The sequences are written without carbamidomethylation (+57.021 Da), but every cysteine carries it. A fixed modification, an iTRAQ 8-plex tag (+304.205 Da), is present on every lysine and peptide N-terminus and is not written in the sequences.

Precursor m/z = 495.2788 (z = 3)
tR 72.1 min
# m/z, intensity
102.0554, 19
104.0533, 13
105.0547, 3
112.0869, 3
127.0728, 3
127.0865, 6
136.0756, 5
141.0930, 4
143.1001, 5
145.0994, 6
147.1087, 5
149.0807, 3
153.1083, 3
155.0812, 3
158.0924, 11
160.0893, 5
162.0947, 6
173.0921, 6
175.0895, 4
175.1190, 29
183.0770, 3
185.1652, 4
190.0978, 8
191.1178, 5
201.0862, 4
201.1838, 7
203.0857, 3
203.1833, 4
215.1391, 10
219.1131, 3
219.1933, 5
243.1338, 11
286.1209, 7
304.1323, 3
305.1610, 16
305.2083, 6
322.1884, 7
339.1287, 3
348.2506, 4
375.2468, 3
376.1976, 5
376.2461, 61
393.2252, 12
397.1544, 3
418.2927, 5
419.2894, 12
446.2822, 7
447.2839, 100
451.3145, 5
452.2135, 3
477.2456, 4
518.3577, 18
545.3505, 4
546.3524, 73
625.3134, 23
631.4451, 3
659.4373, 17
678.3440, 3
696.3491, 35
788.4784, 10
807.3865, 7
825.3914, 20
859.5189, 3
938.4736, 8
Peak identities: 447.2839 -> b2; 546.3524 -> b3; 376.2461 -> b1; 696.3491 -> y6; 175.1190 -> y1; 625.3134 -> y5; 825.3914 -> y7; 102.0554 -> imm(E); 518.3577 -> a3; 659.4373 -> b4; 305.1610 -> y2-NH3; 104.0533 -> imm(M); 393.2252 -> y3; 419.2894 -> a2; 243.1338 -> internal LE; 158.0924 -> y1-NH3; 788.4784 -> b5; 215.1391 -> internal LE-CO; 938.4736 -> y8; 807.3865 -> y7-H2O; 286.1209 -> internal AMT-H2O; 322.1884 -> y2; 173.0921 -> internal TA; 376.1976 -> y3-NH3; 191.1178 -> internal AF-CO; 201.0862 -> internal EA; 348.2506 -> a1; 477.2456 -> y4-NH3; 175.0895 -> internal AM-CO; 304.1323 -> internal AMT; 155.0812 -> internal TA-H2O; 678.3440 -> y6-H2O; 219.1131 -> internal AF; 112.0869 -> imm(R-NH3); 631.4451 -> a4; 859.5189 -> b6; 203.0857 -> internal AM; 183.0770 -> internal EA-H2O
First choice: AAVLEAMTAFR
Estimated probability: 99%
Modifications: only the fixed ones; Calculated mass: 1482.8171 Da; Precursor mass error: -1.7 ppm; Precursor neutral mass: 1482.815 Da; Order taken from the database: M7-T8

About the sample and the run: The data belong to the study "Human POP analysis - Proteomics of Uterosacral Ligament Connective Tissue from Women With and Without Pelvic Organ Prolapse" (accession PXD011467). The sample analysed here came from Homo sapiens. Sample conditions: material: uterosacral ligament connective tissue. Protease used: trypsin. Mass spectrometer used: Q Exactive.